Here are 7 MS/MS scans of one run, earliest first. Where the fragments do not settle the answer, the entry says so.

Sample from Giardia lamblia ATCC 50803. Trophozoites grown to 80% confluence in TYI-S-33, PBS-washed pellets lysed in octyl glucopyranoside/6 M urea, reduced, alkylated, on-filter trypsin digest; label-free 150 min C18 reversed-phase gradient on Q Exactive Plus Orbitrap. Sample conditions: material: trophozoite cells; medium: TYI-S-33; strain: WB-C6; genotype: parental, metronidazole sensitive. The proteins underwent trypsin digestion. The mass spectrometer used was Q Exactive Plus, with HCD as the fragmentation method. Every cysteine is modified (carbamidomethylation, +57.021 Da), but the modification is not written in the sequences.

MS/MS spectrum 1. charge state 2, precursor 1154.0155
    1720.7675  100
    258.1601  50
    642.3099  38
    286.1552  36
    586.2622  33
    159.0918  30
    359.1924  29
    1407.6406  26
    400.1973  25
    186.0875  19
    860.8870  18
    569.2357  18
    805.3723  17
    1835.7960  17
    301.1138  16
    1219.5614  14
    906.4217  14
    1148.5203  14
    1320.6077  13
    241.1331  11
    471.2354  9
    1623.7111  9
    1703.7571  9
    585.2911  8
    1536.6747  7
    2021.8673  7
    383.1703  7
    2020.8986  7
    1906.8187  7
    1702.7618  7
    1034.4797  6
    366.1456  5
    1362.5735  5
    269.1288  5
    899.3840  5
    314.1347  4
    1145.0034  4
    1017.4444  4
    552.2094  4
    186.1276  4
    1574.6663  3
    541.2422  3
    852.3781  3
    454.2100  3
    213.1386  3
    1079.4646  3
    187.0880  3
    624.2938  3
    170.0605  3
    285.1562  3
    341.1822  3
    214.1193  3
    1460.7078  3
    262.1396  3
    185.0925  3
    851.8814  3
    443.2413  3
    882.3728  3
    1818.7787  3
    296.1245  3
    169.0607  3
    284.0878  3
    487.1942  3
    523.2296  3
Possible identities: {"WVNADPSESTANQTYGPEPDK as its M+1 isotope": "high"}
Modifications: none | Calculated monoisotopic mass: 2305.0135 Da | Intensity explained: 89%
Ion assignments:
m/z 159.0918: imm W
m/z 185.0925: internal PS
m/z 186.0875: internal NA
m/z 214.1193: internal VN
m/z 258.1601: a2
m/z 262.1396: y2
m/z 285.1562: internal VNA
m/z 286.1552: b2
m/z 296.1245: internal PSE-18
m/z 301.1138: internal NAD
m/z 314.1347: internal PSE
m/z 341.1822: y3-18
m/z 359.1924: y3
m/z 383.1703: b3-17
m/z 400.1973: b3
m/z 443.2413: a4
m/z 454.2100: b4-17
m/z 471.2354: b4
m/z 569.2357: b5-17
m/z 585.2911: y5
m/z 586.2622: b5
m/z 624.2938: y6-18
m/z 642.3099: y6
m/z 805.3723: y7
m/z 851.8814: y16-18(2+)
m/z 852.3781: y16-17(2+)
m/z 860.8870: y16(2+)
m/z 899.3840: b8
m/z 906.4217: y8
m/z 1017.4444: y9-17
m/z 1034.4797: y9
m/z 1145.0034: precursor-17(2+)
m/z 1148.5203: y10
m/z 1219.5614: y11
m/z 1320.6077: y12
m/z 1407.6406: y13
m/z 1536.6747: y14
m/z 1623.7111: y15
m/z 1702.7618: y16-18
m/z 1703.7571: y16-18 13C
m/z 1720.7675: y16
m/z 1818.7787: b17
m/z 1835.7960: y17
m/z 1906.8187: y18

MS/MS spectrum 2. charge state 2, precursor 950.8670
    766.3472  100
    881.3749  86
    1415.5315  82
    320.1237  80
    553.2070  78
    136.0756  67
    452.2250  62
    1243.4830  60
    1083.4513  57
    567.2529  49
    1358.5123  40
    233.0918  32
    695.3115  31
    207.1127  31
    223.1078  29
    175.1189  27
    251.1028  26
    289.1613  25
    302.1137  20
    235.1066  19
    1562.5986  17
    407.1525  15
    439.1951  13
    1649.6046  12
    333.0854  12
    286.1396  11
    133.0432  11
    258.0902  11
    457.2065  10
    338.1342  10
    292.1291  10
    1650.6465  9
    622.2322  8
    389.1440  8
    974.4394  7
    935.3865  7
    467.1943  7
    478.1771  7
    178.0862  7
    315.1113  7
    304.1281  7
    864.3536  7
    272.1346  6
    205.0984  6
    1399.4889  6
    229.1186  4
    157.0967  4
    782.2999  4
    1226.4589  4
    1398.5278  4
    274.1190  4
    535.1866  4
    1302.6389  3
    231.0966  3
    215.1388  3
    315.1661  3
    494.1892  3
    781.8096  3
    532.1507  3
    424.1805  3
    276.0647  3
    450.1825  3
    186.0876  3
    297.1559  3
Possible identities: {"YSSFGDCMADAQDYNR as its M+1 isotope": "high"}
Modifications: only the fixed ones | Calculated monoisotopic mass: 1898.7200 Da | Intensity explained: 78%
Ion assignments:
m/z 133.0432: imm C(cam)
m/z 136.0756: imm Y
m/z 175.1189: y1
m/z 205.0984: internal FG
m/z 207.1127: internal SF-28
m/z 223.1078: a2
m/z 233.0918: b2-18
m/z 235.1066: internal SF
m/z 251.1028: b2
m/z 272.1346: y2-17
m/z 274.1190: internal SFG-18
m/z 276.0647: internal DC
m/z 289.1613: y2
m/z 292.1291: internal SFG
m/z 320.1237: b3-18
m/z 333.0854: internal GDC
m/z 338.1342: b3
m/z 452.2250: y3
m/z 467.1943: b4-18
m/z 567.2529: y4
m/z 695.3115: y5
m/z 766.3472: y6
m/z 781.8096: y13(2+)
m/z 864.3536: y7-17
m/z 881.3749: y7
m/z 935.3865: y8-17
m/z 1083.4513: y9
m/z 1226.4589: y10-17
m/z 1243.4830: y10
m/z 1358.5123: y11
m/z 1415.5315: y12
m/z 1562.5986: y13

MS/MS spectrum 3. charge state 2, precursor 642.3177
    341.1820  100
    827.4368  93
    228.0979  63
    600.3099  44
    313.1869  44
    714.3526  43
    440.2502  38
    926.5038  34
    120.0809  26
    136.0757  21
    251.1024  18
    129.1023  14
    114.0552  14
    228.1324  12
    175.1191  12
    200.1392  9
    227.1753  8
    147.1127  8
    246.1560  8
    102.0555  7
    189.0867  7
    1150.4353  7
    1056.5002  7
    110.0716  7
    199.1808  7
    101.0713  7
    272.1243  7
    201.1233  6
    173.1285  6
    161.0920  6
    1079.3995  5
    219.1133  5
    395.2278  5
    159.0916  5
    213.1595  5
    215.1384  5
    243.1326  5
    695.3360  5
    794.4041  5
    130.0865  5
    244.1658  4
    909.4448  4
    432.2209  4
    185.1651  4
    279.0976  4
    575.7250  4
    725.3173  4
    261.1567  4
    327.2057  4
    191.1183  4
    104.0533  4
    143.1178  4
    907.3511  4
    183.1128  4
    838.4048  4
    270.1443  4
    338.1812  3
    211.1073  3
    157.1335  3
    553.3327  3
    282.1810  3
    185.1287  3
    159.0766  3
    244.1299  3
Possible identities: {"INFDVVEEYR": "medium"}
Ion assignments:
m/z 102.0555: imm E
m/z 120.0809: imm F
m/z 136.0757: imm Y
m/z 175.1191: y1
m/z 200.1392: a2
m/z 211.1073: b2-17
m/z 228.1324: b2
m/z 338.1812: y2
m/z 695.3360: y5
m/z 794.4041: y6
m/z 1056.5002: y8

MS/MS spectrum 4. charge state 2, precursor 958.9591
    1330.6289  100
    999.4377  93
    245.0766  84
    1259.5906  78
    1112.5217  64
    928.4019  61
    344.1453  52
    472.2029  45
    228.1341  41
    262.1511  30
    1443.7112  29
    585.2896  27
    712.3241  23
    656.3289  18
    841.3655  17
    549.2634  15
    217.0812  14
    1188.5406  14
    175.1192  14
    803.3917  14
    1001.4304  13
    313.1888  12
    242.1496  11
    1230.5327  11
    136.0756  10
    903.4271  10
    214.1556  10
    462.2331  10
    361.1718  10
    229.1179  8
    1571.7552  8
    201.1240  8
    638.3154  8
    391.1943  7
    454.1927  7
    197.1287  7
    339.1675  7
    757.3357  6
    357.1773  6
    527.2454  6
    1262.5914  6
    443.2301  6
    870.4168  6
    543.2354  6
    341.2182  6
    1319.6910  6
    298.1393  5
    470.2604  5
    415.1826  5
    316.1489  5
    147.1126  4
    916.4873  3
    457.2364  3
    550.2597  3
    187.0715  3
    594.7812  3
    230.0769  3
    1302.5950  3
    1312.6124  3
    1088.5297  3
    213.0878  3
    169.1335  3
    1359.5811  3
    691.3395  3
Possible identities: {"DEVQIAFIASEYSAESR as its M+2 isotope": "high"}
Modifications: none | Calculated monoisotopic mass: 1913.9007 Da | Intensity explained: 85%
Ion assignments:
m/z 136.0756: imm Y
m/z 175.1192: y1
m/z 201.1240: internal EV-28
m/z 214.1556: internal QI-28
m/z 217.0812: a2
m/z 228.1341: internal VQ
m/z 229.1179: internal EV
m/z 242.1496: internal QI
m/z 245.0766: b2
m/z 262.1511: y2
m/z 313.1888: internal QIA
m/z 316.1489: a3
m/z 339.1675: internal EVQ-18
m/z 341.2182: internal VQI
m/z 344.1453: b3
m/z 357.1773: internal EVQ
m/z 391.1943: y3
m/z 454.1927: b4-18
m/z 462.2331: y4
m/z 470.2604: internal EVQI
m/z 472.2029: b4
m/z 549.2634: y5
m/z 585.2896: b5
m/z 638.3154: b6-18
m/z 656.3289: b6
m/z 712.3241: y6
m/z 803.3917: b7
m/z 841.3655: y7
m/z 928.4019: y8
m/z 999.4377: y9
m/z 1112.5217: y10
m/z 1259.5906: y11
m/z 1312.6124: y12-18
m/z 1330.6289: y12
m/z 1443.7112: y13

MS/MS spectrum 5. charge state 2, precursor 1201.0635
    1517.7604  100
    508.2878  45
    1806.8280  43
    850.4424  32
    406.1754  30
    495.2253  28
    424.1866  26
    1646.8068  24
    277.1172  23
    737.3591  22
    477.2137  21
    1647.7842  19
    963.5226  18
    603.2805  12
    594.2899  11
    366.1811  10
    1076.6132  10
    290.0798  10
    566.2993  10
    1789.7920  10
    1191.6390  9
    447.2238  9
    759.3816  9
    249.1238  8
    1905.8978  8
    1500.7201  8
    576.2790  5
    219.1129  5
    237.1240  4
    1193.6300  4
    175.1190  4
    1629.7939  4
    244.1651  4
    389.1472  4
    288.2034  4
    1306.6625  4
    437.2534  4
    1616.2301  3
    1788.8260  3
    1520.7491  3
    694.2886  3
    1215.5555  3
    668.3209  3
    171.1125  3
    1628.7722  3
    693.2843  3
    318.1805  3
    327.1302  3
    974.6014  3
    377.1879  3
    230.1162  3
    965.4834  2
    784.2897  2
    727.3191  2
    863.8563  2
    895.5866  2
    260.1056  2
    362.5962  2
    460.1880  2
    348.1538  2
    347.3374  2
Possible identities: {"EFFAVCEPNDDIILNDGYIR as its M+1 isotope": "high"}
Modifications: only the fixed ones | Calculated monoisotopic mass: 2399.1104 Da | Intensity explained: 85%
Ion assignments:
m/z 171.1125: internal AV
m/z 175.1190: y1
m/z 219.1129: internal FA
m/z 249.1238: a2
m/z 260.1056: internal VC
m/z 277.1172: b2
m/z 288.2034: y2
m/z 290.0798: internal CE
m/z 318.1805: internal FAV
m/z 327.1302: internal PND
m/z 366.1811: internal FFA
m/z 389.1472: internal VCE
m/z 406.1754: b3-18
m/z 424.1866: b3
m/z 460.1880: internal AVCE
m/z 477.2137: b4-18
m/z 495.2253: b4
m/z 508.2878: y4
m/z 566.2993: a5
m/z 576.2790: b5-18
m/z 594.2899: b5
m/z 668.3209: internal PNDDII
m/z 737.3591: y6
m/z 759.3816: y13(2+)
m/z 850.4424: y7
m/z 963.5226: y8
m/z 1076.6132: y9
m/z 1191.6390: y10
m/z 1306.6625: y11
m/z 1500.7201: y13-17
m/z 1517.7604: y13
m/z 1629.7939: y14-17
m/z 1646.8068: y14
m/z 1788.8260: y15-18
m/z 1789.7920: y15-17
m/z 1806.8280: y15
m/z 1905.8978: y16

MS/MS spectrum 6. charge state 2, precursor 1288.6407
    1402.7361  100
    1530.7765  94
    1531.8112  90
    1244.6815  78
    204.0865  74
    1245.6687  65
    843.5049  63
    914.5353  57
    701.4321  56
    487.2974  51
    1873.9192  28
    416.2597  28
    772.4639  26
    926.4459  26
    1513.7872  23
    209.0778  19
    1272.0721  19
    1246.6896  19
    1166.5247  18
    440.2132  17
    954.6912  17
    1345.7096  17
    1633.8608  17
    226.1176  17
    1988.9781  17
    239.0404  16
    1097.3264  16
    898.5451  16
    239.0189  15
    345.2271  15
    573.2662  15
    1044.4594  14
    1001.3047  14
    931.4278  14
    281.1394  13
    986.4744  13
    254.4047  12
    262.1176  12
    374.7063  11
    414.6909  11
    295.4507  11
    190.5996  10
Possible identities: {"DAGPVFNDDIQGTGCIAAATIAAGLR as its M+2 isotope": "high"}
Modifications: only the fixed ones | Calculated monoisotopic mass: 2573.2544 Da | Intensity explained: 56%
Ion assignments:
m/z 226.1176: internal AGP
m/z 262.1176: internal FN
m/z 345.2271: y3
m/z 416.2597: y4
m/z 440.2132: b5
m/z 487.2974: y5
m/z 573.2662: internal PVFND
m/z 701.4321: y7
m/z 772.4639: y8
m/z 843.5049: y9
m/z 914.5353: y10
m/z 1044.4594: b10
m/z 1244.6815: y13
m/z 1345.7096: y14
m/z 1402.7361: y15
m/z 1513.7872: y16-17
m/z 1530.7765: y16
m/z 1873.9192: y19

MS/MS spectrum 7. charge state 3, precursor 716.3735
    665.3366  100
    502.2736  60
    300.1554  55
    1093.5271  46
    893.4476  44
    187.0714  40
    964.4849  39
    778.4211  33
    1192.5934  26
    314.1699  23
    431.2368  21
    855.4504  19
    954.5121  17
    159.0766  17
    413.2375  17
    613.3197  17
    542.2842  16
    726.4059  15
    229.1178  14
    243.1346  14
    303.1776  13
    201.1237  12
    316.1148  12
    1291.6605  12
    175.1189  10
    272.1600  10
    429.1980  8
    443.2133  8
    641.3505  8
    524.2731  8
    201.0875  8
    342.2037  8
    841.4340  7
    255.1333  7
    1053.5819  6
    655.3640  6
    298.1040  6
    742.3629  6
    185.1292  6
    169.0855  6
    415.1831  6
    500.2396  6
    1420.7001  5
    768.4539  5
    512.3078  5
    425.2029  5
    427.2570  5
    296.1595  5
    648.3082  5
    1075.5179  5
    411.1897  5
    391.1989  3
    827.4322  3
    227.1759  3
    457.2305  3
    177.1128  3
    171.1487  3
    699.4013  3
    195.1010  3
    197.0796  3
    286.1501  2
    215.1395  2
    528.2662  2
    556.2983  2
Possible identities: {"DALLEALEVVEADIYAQQR as its M+1 isotope": "high"}
Modifications: none | Calculated monoisotopic mass: 2145.0954 Da | Intensity explained: 90%
Ion assignments:
m/z 159.0766: a2
m/z 175.1189: y1
m/z 185.1292: internal AL
m/z 187.0714: b2
m/z 201.0875: internal EA
m/z 201.1237: internal EV-28
m/z 215.1395: internal LE-28
m/z 227.1759: internal LL
m/z 229.1178: internal EV
m/z 243.1346: internal LE
m/z 272.1600: a3
m/z 286.1501: y2-17
m/z 296.1595: internal LEA-18
m/z 298.1040: internal EAD-18
m/z 300.1554: b3
m/z 303.1776: y2
m/z 314.1699: internal LEA
m/z 316.1148: internal EAD
m/z 342.2037: internal LEV
m/z 413.2375: b4
m/z 415.1831: internal VEAD
m/z 427.2570: internal ALLE
m/z 429.1980: internal EADI
m/z 431.2368: y3
m/z 443.2133: internal EALE
m/z 457.2305: internal EVVE
m/z 502.2736: y4
m/z 524.2731: b5-18
m/z 542.2842: b5
m/z 613.3197: b6
m/z 648.3082: y5-17
m/z 665.3366: y5
m/z 726.4059: b7
m/z 778.4211: y6
m/z 855.4504: b8
m/z 893.4476: y7
m/z 954.5121: b9
m/z 964.4849: y8
m/z 1053.5819: b10
m/z 1075.5179: y9-18
m/z 1093.5271: y9
m/z 1192.5934: y10
m/z 1291.6605: y11
m/z 1420.7001: y12